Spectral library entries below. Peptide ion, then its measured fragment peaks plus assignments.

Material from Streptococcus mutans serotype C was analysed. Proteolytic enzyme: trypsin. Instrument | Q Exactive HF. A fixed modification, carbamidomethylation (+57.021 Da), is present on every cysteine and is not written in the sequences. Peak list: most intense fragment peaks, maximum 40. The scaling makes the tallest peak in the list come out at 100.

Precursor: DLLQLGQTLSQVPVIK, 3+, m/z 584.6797
	129.103: 53 "y1-H2O+"
	133.197: 12
	136.076: 11
	147.113: 17 "y1+"
	175.119: 13
	187.146: 12
	197.129: 35 "internal-VP"
	201.123: 91 "a2+"
	216.097: 14 "internal-SQ"
	229.118: 59 "b2+"
	242.149: 38 "internal-LQ"
	251.152: 11
	260.195: 17 "y2+"
	299.173: 15 "internal-QLG"
	303.645: 27
	310.213: 11 "internal-PVI"
	342.202: 14 "b3+"
	456.317: 100 "y4+"
	555.391: 14 "y5+"
	683.446: 14 "y6+"
	716.173: 12
	735.864: 12
	736.359: 12
	770.474: 82 "y7+"
	984.600: 12 "y9+"
Assignment confidence: confident, 99%

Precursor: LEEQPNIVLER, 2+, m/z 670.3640
	101.071: 6 "Q immonium"
	102.055: 6 "E immonium"
	110.072: 7
	116.071: 7
	120.080: 20
	129.066: 7
	129.102: 6
	136.075: 6
	147.077: 3
	161.093: 4
	175.119: 13 "y1+"
	176.107: 3
	212.104: 3 "internal-PN"
	215.138: 22 "a2+"
	216.199: 19
	221.129: 4
	235.119: 12
	240.098: 4 "internal-EQ-H2O"
	241.081: 5
	243.133: 35 "b2+"
	258.109: 5 "internal-EQ"
	372.177: 5 "b3+"
	417.247: 5 "y3+"
	420.750: 4 "y7++"
	475.772: 4 "y8-H2O++"
	516.316: 12 "y4+"
	590.247: 4
	593.301: 6
	629.393: 6 "y5+"
	692.372: 6
	743.439: 5 "y6+"
	791.435: 4
	840.493: 100 "y7+"
	947.403: 4
	948.391: 4
	968.550: 5 "y8+"
	1097.588: 18 "y9+"
	1107.458: 12
	1220.562: 5
Assignment confidence: confident, 99%

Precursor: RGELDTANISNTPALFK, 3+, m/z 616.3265
	129.102: 5 "y1-H2O+"
	130.086: 4 "y1-NH3+"
	147.112: 7 "y1+"
	169.097: 9 "internal-PA"
	186.087: 4 "internal-AN"
	187.144: 4
	200.139: 9
	202.082: 4 "internal-SN"
	282.180: 10 "internal-PAL"
	294.181: 14 "y2+"
	327.664: 5 "b6-H2O++"
	343.171: 5 "b3+"
	363.182: 5 "b7-H2O++"
	401.256: 5
	407.264: 8 "y3+"
	456.256: 8 "b4+"
	520.754: 4 "b10-NH3++"
	566.294: 4
	571.282: 36 "b5+"
	575.354: 40 "y5+"
	628.303: 6 "b12-NH3++"
	644.339: 4 "a6+"
	654.319: 18 "b6-H2O+"
	672.330: 31 "b6+"
	676.402: 10 "y6+"
	715.371: 14 "a7+"
	743.367: 35 "b7+"
	772.429: 4 "y7-H2O+"
	773.425: 5 "y7-NH3+"
	790.444: 18 "y7+"
	829.414: 16 "a8+"
	840.383: 6 "b8-NH3+"
	857.409: 100 "b8+"
	859.431: 10
	860.455: 9 "y8-NH3+"
	877.477: 47 "y8+"
	942.500: 9 "a9+"
	970.495: 5 "b9+"
	990.558: 5 "y9+"
	1104.603: 4 "y10+"
Assignment confidence: confident, 99%

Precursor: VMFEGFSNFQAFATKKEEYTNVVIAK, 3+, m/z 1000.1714
	218.150: 31 "y2+"
	231.116: 100 "b2+"
	249.123: 35 "internal-FE-CO"
	251.121: 29 "internal-MF-CO"
	277.118: 46 "internal-FE"
	279.115: 13 "internal-MF"
	331.233: 35 "y3+"
	333.162: 15
	334.138: 30 "internal-FEG"
	378.184: 21 "b3+"
	430.301: 25 "y4+"
	453.212: 13
	744.464: 11 "y7+"
	907.509: 16 "y8+"
	1036.556: 14 "y9+"
	1044.543: 13
	1082.506: 7
	1144.605: 23 "y20++"
	1145.087: 36
	1165.619: 22 "y10+"
	1166.600: 17
	1196.560: 12
	1218.621: 18
	1246.649: 31 "y22++"
	1247.145: 53 "y22++ iso1"
	1263.655: 7
	1293.692: 17 "y11+"
	1294.672: 17
	1311.667: 38
	1376.709: 12
	1377.721: 13
	1384.693: 16 "y24++"
	1385.214: 29
	1385.671: 25
	1386.197: 7
	1522.840: 11 "y13+"
	1523.832: 15 "y13+ iso1"
	1593.857: 12 "y14+"
	1594.853: 19 "y14+ iso1"
	1740.921: 16 "y15+"
Assignment confidence: confident, 99%

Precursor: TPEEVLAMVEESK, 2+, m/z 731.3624
	101.071: 10
	102.055: 15 "E immonium"
	110.072: 24
	120.081: 35
	129.103: 63 "y1-H2O+"
	130.086: 14 "y1-NH3+"
	136.076: 33
	147.113: 35 "y1+"
	159.092: 35
	171.112: 61 "a2+"
	175.119: 13
	185.164: 10
	199.108: 72 "b2+"
	216.396: 33
	216.422: 24
	227.102: 51 "internal-PE"
	229.118: 11 "internal-EV"
	234.145: 55 "y2+"
	259.092: 15 "internal-EE"
	303.675: 51
	310.140: 12 "b3-H2O+"
	328.150: 39 "b3+"
	345.178: 24 "y3-H2O+"
	356.145: 74 "internal-PEE"
	358.159: 11 "internal-EEV"
	363.188: 13 "y3+"
	455.214: 39 "internal-PEEV"
	457.193: 61 "b4+"
	492.229: 38 "y4+"
	503.281: 10
	528.259: 13
	556.261: 25 "b5+"
	591.298: 35 "y5+"
	722.343: 51 "y6+"
	733.401: 14
	793.376: 100 "y7+"
	906.457: 93 "y8+"
	1005.521: 50 "y9+"
	1134.553: 43
	1263.614: 37 "y11+"
Assignment confidence: confident, 99%

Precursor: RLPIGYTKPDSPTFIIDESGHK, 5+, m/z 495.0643
	170.128: 3
	183.149: 4
	184.126: 10 "b3++"
	193.097: 9
	199.180: 4
	213.085: 4 "internal-PD"
	226.671: 11
	230.150: 5 "internal-TK"
	233.164: 11
	242.197: 21 "a2+"
	266.161: 4 "y2-H2O+"
	270.192: 100 "b2+"
	284.171: 5 "y2+"
	300.120: 6 "internal-PDS"
	341.191: 4 "y3+"
	367.244: 6 "b3+"
	384.271: 4
	428.223: 13 "y4+"
	452.334: 7 "a4+"
	480.329: 7 "b4+"
	524.758: 5
	526.189: 4
	537.350: 12 "b5+"
	539.256: 6 "y5-H2O+"
	557.266: 12 "y5+"
	611.280: 4
	639.273: 4
	654.283: 5 "y6-H2O+"
	672.294: 40 "y6+"
	700.411: 5 "b6+"
	749.345: 7
	767.368: 5 "y7-H2O+"
	785.378: 45 "y7+"
	801.465: 4 "b7+"
	898.461: 17 "y8+"
	929.415: 8
	947.447: 6
	1045.529: 6 "y9+"
	1094.513: 9
	1207.597: 3
Assignment confidence: confident, 99%